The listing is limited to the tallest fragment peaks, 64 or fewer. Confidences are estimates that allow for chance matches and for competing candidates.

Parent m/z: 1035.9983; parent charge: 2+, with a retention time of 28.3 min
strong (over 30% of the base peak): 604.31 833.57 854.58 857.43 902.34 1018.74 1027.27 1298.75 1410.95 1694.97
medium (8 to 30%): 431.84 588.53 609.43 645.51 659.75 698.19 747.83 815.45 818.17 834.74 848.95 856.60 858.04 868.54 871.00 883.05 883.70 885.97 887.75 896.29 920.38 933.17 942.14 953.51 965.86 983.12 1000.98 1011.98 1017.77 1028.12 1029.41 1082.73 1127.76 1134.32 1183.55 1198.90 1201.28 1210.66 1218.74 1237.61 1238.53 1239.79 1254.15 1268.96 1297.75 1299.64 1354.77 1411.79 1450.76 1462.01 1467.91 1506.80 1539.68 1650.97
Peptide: GMTNQELSQEVHLNISDR (firm, 99%)
Formula: C84H139N27O32S | Monoisotopic mass: 2069.9800 Da | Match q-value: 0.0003
Peak identities:
854.58	y7+
833.57	a8+
1410.95	y12+
604.31	y5+
1027.27	prec-H2O++
1694.97	b15+
1354.77	b12+
942.14	y16++
1297.75	y11+
953.51	y8+
1082.73	y9+
1411.79	y12+ isotope
1450.76	b13-NH3+
1467.91	b13+
1650.97	y14-NH3+
1210.66	y10+

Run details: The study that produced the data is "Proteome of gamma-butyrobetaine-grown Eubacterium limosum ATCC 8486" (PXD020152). The sample was obtained from Eubacterium limosum. Sample details: strain: ATCC 8486; genome: CP019962.1; material: cells; treatment: gamma-butyrobetaine as growth substrate; dose: 50 mM; medium: defined anaerobic low salt medium. Cleaved with trypsin. Acquisition was done on Orbitrap Fusion. Fragments were measured at unit resolution, so match them within 0.5 m/z.